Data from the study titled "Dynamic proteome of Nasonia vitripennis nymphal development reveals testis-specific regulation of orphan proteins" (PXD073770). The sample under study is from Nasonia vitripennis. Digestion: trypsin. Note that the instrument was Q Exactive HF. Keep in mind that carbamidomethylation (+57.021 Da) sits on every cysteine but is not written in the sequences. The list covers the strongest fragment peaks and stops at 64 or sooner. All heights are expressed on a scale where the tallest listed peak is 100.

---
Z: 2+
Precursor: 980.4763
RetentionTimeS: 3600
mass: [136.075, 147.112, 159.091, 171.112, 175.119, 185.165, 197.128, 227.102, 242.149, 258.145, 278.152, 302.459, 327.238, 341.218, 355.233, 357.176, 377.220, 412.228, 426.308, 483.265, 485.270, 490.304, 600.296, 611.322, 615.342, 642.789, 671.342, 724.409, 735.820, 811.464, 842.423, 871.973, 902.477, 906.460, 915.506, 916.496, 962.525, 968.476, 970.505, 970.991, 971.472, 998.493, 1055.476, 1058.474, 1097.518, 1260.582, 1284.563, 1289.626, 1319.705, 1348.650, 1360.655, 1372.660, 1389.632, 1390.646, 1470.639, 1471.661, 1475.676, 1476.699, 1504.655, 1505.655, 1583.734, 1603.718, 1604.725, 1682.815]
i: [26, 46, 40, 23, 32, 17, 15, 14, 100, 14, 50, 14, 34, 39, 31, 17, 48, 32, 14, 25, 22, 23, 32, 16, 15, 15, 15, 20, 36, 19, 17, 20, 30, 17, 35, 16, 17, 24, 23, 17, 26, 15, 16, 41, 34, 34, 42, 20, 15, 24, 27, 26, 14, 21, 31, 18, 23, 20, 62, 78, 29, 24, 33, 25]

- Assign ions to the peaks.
  * 147.112 = y1
* 278.152 = y2
* 377.220 = y3
* 490.304 = y4
* 902.477 = y7
* 1289.626 = y11
* 1360.655 = y12
* 1475.676 = y13
* 485.270 = b5
* 600.296 = b6
* 671.342 = b7
* 1058.474 = b11
* 1284.563 = b13
* 642.789 = b13++
* 1470.639 = b14
* 735.820 = b14++
* 1583.734 = b15
* 1682.815 = b16
* 971.472 = prec-H2O++
* 357.176 = int(GEGI)
* 159.091 = immonium W

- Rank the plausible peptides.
  KGEGIDAGSNEPEWIVMK
Confidence: near certain

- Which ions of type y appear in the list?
  y1, y2, y3, y4, y7, y11, y12 and y13.

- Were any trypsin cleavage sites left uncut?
  Cleavage was missed after K1, for a total of 1.

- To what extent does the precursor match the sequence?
  Error -1.4 ppm vs. calculated m/z 980.4777.